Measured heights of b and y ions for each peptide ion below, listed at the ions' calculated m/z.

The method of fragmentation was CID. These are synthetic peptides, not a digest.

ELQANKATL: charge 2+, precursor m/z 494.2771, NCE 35
216.644 3 y4(2+)
233.150 67 y2
243.134 19 b2
304.187 7 y3
371.193 18 b3
373.214 48 y7(2+)
378.206 4 b7(2+)
428.730 85 b8(2+)
432.282 44 y4
442.230 12 b4
546.325 54 y5
556.273 7 b5
617.362 100 y6
684.367 9 b6
745.420 48 y7
755.405 50 b7
856.452 48 b8

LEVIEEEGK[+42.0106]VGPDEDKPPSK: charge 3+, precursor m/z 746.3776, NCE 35
214.629 2 y4(2+)
243.134 10 b2
342.202 9 b3
428.250 3 y4
455.286 4 b4
506.751 4 y9(2+)
535.262 17 y10(2+)
556.345 2 y5
584.329 5 b5
613.319 2 b11(2+)
669.849 2 y12(2+)
671.372 3 y6
698.359 9 y13(2+)
713.372 3 b6
719.359 2 b13(2+)
762.881 4 y14(2+)
800.415 1 y7
827.402 19 y15(2+)
842.414 3 b7
891.923 48 y16(2+)
948.465 55 y17(2+)
998.000 100 y18(2+)
1012.495 1 y9
1062.521 4 y19(2+)
1069.516 4 y10
1168.610 5 b10

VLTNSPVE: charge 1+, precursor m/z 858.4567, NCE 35
314.207 2 b3
344.182 78 y3
428.250 4 b4
431.214 48 y4
515.282 100 b5
545.257 19 y5
612.335 14 b6
646.304 77 y6
711.404 76 b7
759.388 7 y7

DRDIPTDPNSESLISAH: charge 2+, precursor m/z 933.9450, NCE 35
314.146 4 y3
387.162 7 b3
427.230 2 y4
500.246 11 b4
540.314 1 y5
597.299 1 b5
627.346 3 y6
664.292 2 b12(2+)
698.347 8 b6
720.834 3 b13(2+)
740.868 1 y14(2+)
756.389 2 y7
777.376 4 b14(2+)
813.374 100 b7
820.892 1 b15(2+)
843.421 3 y8
856.410 4 b16(2+)
876.432 23 y16(2+)
1024.469 2 b9
1054.516 75 y10
1111.501 1 b10
1169.543 2 y11
1240.544 5 b11
1327.576 2 b12
1367.644 13 y13
1440.660 5 b13
1480.728 3 y14
1553.744 14 b14
1640.776 3 b15
1711.813 17 b16

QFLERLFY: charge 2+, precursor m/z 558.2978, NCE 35
182.081 74 y1
276.134 12 b2
329.150 100 y2
364.192 1 y5(2+)
389.218 7 b3
394.227 3 b6(2+)
420.734 13 y6(2+)
442.234 7 y3
467.761 97 b7(2+)
494.269 6 y7(2+)
518.261 4 b4
598.335 30 y4
674.362 3 b5
727.377 25 y5
787.446 32 b6
840.461 28 y6
934.515 38 b7
987.530 3 y7

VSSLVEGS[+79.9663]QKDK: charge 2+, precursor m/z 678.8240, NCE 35
262.140 15 y2
274.140 25 b3
387.224 27 b4
390.235 11 y3
436.181 7 y7(2+)
485.716 4 y8(2+)
486.292 46 b5
518.293 24 y4
542.258 25 y9(2+)
548.258 11 b10(2+)
585.774 100 y10(2+)
605.771 22 b11(2+)
615.335 68 b6
672.356 14 b7
685.292 8 y5
742.313 60 y6
839.355 6 b8
871.356 43 y7
967.413 1 b9
970.424 42 y8
1083.508 21 y9
1095.508 9 b10
1170.540 5 y10
1210.535 15 b11

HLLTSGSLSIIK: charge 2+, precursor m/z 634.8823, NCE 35
251.150 37 b2
260.197 2 y2
364.234 5 b3
373.281 1 y3
448.745 2 b9(2+)
460.313 4 y4
465.282 4 b4
509.811 1 y10(2+)
552.314 4 b5
561.830 4 b11(2+)
566.353 2 y11(2+)
573.397 2 y5
609.336 4 b6
660.429 3 y6
696.367 2 b7
717.451 8 y7
804.483 12 y8
809.452 4 b8
896.484 3 b9
905.530 38 y9
1009.568 7 b10
1018.614 100 y10
1122.652 9 b11
1131.698 13 y11

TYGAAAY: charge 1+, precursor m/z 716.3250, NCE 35
253.118 2 y2
322.140 5 b3
324.155 4 y3
393.177 11 b4
395.193 4 y4
452.214 12 y5
464.214 37 b5
535.251 100 b6
615.277 4 y6